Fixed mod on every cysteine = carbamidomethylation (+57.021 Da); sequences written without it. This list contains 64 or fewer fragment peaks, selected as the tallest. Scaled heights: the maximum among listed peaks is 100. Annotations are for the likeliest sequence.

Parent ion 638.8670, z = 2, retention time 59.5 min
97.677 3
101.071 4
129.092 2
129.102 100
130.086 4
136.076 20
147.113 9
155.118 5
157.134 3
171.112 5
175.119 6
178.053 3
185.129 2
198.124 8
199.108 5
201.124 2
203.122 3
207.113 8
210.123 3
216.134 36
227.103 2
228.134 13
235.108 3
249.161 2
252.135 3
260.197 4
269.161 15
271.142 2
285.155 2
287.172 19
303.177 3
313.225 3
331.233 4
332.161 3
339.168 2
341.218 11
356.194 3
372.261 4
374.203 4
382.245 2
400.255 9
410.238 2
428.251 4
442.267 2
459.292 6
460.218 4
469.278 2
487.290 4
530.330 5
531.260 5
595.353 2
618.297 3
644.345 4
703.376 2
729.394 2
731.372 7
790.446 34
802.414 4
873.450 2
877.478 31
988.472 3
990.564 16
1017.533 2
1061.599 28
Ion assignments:
101.071  immonium Q
129.102  y1-H2O
130.086  y1-NH3
136.076  immonium Y
147.113  y1
157.134  AL-CO internal
185.129  AL internal
198.124  b2-H2O
199.108  b2-NH3
201.124  LS internal
207.113  YA-CO internal
216.134  b2
235.108  YA internal
260.197  y2
269.161  b3-H2O
271.142  AQA internal
287.172  b3
313.225  y3-H2O
331.233  y3
332.161  PYA internal
372.261  a4
374.203  b7++
382.245  b4-H2O
400.255  b4
442.267  y4-NH3
459.292  y4
460.218  PYAQ internal
469.278  b5-H2O
487.290  b5
530.330  y5
531.260  PYAQA internal
595.353  y11++
644.345  PYAQAL internal
729.394  b7-H2O
790.446  y7
877.478  y8
990.564  y9
1017.533  b10
1061.599  y10
Top candidate: SKALSPYAQALK [99%]
Mods: none
Cleavages seen: 10 of 11
From protein: Pentacotripeptide-repeat region of PRORP domain-containing protein (LtaPh_2017200, A0A640KET7)
Organism: Leishmania tarentolae
Precursor neutral mass: 1275.719 Da
Order taken from the database: P6-Y7

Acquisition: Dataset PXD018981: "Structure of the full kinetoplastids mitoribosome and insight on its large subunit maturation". Organisms in this study: Leishmania tarentolae and Trypanosoma cruzi cruzi. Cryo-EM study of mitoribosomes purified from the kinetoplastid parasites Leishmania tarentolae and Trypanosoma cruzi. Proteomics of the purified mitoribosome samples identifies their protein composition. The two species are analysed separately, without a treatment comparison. Proteolysis was carried out with trypsin. Instrument: Q Exactive (fragmentation by HCD).